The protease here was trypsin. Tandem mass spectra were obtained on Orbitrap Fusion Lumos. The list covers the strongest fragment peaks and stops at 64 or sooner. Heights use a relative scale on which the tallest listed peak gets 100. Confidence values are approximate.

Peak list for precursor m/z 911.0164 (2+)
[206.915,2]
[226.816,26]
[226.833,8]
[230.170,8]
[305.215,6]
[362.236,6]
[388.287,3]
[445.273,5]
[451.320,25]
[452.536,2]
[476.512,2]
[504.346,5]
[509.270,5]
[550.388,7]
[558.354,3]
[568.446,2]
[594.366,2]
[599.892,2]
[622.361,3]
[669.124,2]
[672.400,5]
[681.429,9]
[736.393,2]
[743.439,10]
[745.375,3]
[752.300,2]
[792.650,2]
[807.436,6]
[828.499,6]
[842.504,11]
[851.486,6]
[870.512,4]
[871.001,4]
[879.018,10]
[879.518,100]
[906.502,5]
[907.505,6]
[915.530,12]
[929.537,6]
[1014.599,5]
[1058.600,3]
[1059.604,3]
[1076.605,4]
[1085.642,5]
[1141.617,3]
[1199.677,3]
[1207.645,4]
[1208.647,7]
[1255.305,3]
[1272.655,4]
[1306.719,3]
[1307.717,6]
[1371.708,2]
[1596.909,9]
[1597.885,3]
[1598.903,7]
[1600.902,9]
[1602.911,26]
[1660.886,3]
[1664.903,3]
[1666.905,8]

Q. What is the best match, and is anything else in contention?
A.
1) [+304.2071]-GM[+15.9949]INAVSFMVK[+304.2071] (confident, 99%)

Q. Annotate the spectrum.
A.
- 451.320: y1
- 915.530: y5
- 842.504: b6-CH4SO
- 879.018: prec-CH4SO++
- 743.439: b5-CH4SO
- 681.429: y3
- 550.388: y2
- 828.499: y4
- 929.537: b7-CH4SO
- 362.236: b1
- 305.215: cleaved tag
- 807.436: b5
- 445.273: b2-CH4SO
- 1085.642: y7
- 1014.599: y6
- 672.400: b4-CH4SO
- 906.502: b6
- 509.270: b2
- 1207.645: b9-CH4SO
- 1076.605: b8-CH4SO
- 1306.719: b10-CH4SO
- 622.361: b3
- 1199.677: y8
- 558.354: b3-CH4SO
- 736.393: b4
- 594.366: a3

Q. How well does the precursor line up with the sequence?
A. Theoretical m/z = 911.0165, thus error = -0.2 ppm.